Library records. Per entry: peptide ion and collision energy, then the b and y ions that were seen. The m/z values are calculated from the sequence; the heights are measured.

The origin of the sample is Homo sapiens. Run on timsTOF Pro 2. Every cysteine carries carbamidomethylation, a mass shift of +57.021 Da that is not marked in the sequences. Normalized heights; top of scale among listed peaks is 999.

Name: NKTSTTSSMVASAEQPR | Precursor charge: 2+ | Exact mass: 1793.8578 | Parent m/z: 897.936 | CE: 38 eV
{344.1928, 782} b3+
{400.2303, 999} y3+
{529.2729, 597} y4+
{600.3100, 565} y5+
{633.3203, 109} b6+
{687.3420, 934} y6+
{720.3522, 250} b7+
{758.3792, 793} y7+
{857.4476, 478} y8+
{938.4247, 239} b9+
{988.4880, 109} y9+
{1075.5200, 250} y10+
{1162.5521, 423} y11+
{1266.5995, 445} b13+
{1552.7272, 239} y15+

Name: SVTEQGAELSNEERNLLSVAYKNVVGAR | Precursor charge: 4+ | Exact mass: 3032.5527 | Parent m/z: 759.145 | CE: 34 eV
{288.1554, 621} b3+
{303.1775, 721} y3+
{402.2459, 255} y4+
{417.1980, 799} b4+
{501.3144, 755} y5+
{538.8142, 555} y10++
{545.2566, 999} b5+
{582.3302, 633} y11++
{615.3573, 422} y6+
{673.3151, 555} b7+
{695.4142, 599} y13++
{743.4523, 411} y7+
{802.3577, 988} b8+
{895.0076, 577} y16++
{906.5156, 300} y8+
{959.5289, 389} y17++
{977.5527, 910} y9+
{1016.5504, 866} y18++
{1029.0109, 744} b19++
{1060.0664, 710} y19++
{1064.5294, 300} b20++
{1076.6211, 444} y10+
{1116.5167, 411} b11+
{1116.6084, 710} y20++
{1163.6531, 500} y11+
{1216.6482, 621} y22++
{1245.1589, 688} y23++
{1276.7372, 122} y12+
{1394.7092, 433} b26++

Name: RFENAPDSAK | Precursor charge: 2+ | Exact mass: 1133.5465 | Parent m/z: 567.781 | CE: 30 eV
{218.1499, 663} y2+
{305.1819, 949} y3+
{433.2194, 445} b3+
{517.2617, 747} y5+
{547.2623, 520} b4+
{588.2988, 369} y6+
{618.2994, 999} b5+
{702.3417, 109} y7+
{830.3792, 881} b7+
{831.3843, 848} y8+
{917.4112, 487} b8+
{978.4527, 101} y9+
{988.4483, 655} b9+

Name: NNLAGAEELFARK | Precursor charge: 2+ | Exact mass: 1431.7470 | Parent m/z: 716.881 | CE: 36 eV
{229.0931, 999} b2+
{303.2139, 436} y2+
{342.1772, 436} b3+
{374.2510, 523} y3+
{413.2143, 255} b4+
{470.2358, 570} b5+
{521.3195, 590} y4+
{541.2729, 597} b6+
{634.4035, 771} y5+
{670.3155, 329} b7+
{763.4461, 389} y6+
{799.3581, 335} b8+
{892.4887, 329} y7+
{912.4421, 261} b9+
{963.5258, 644} y8+
{1020.5472, 490} y9+
{1091.5844, 516} y10+
{1130.5476, 74} b11+
{1204.6685, 80} y11+
{1286.6488, 268} b12+

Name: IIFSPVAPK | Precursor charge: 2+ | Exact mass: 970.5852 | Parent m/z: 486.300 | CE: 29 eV
{244.1656, 311} y2+
{315.2027, 348} y3+
{414.2711, 384} y4+
{511.3239, 485} y5+
{598.3559, 195} y6+
{657.3970, 319} b6+
{745.4243, 999} y7+
{858.5084, 550} y8+

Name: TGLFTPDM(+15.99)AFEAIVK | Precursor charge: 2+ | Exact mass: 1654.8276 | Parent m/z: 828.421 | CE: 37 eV
{246.1812, 169} y2+
{272.1605, 774} b3+
{359.2653, 436} y3+
{419.2289, 823} b4+
{430.3024, 422} y4+
{520.2766, 556} b5+
{559.3450, 500} y5+
{706.4134, 436} y6+
{732.3563, 77} b7+
{777.4505, 239} y7+
{924.4859, 183} y8+
{950.4288, 70} b9+
{1039.5128, 218} y9+
{1136.5657, 999} y10+
{1237.6133, 366} y11+
{1384.6818, 520} y12+

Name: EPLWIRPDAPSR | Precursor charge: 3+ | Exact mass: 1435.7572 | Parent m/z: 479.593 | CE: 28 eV
{321.6639, 342} y6++
{399.7145, 689} y7++
{430.2408, 367} y4+
{456.2565, 620} y8++
{526.2660, 45} b4+
{545.2678, 269} y5+
{549.2961, 999} y9++
{605.8382, 249} y10++
{642.3206, 339} y6+
{654.3646, 273} y11++

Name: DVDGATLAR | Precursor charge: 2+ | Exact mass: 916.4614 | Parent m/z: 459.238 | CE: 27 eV
{246.1561, 46} y2+
{330.1296, 42} b3+
{359.2401, 59} y3+
{387.1510, 41} b4+
{458.1881, 13} b5+
{460.2878, 77} y4+
{531.3250, 97} y5+
{559.2358, 27} b6+
{588.3464, 289} y6+
{703.3734, 999} y7+
{802.4418, 13} y8+